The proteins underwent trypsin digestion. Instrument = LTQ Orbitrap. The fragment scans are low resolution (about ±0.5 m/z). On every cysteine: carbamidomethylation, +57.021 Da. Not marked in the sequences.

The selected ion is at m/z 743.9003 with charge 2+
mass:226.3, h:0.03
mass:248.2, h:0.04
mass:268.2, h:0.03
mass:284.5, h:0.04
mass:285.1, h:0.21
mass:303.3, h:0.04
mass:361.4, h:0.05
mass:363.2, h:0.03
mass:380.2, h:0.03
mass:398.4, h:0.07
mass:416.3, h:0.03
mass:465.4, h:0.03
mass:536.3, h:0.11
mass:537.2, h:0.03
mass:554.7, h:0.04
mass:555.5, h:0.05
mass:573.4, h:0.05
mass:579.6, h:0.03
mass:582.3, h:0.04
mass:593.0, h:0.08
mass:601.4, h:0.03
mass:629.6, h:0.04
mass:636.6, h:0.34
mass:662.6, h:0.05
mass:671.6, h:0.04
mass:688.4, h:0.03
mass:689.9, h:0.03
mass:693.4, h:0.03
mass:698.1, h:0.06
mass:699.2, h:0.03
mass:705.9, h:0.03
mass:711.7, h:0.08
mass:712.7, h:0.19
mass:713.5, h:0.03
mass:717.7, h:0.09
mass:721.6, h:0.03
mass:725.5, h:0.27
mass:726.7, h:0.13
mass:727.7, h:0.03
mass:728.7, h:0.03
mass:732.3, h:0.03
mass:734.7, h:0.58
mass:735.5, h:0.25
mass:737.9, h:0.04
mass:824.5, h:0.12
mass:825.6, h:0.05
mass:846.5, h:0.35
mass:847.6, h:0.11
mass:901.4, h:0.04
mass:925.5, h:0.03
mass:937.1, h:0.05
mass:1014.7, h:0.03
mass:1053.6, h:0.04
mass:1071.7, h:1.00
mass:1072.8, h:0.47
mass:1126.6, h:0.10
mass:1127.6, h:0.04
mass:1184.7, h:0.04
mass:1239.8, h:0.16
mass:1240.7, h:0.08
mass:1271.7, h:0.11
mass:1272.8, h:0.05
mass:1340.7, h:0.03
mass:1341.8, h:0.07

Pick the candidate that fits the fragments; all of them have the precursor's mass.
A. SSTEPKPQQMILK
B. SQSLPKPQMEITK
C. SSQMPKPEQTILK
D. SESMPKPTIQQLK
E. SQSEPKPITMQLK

Pick B, SQSLPKPQMEITK.

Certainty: confident, 99%
Identified fragments:
248.2,y2
285.1,b3-H2O
303.3,b3
361.4,y3
398.4,b4-H2O
416.3,b4
536.3,y9^2
593.0,y10^2
636.6,y11^2
734.7,parent-H2O^2
846.5,y7
847.6,y7 M+1
1053.6,y9-H2O
1071.7,y9
1072.8,y9 M+1
1126.6,b10
1127.6,b10 M+1
1184.7,y10
1239.8,b11
1240.7,b11 M+1
1271.7,y11
1272.8,y11 M+1
1340.7,b12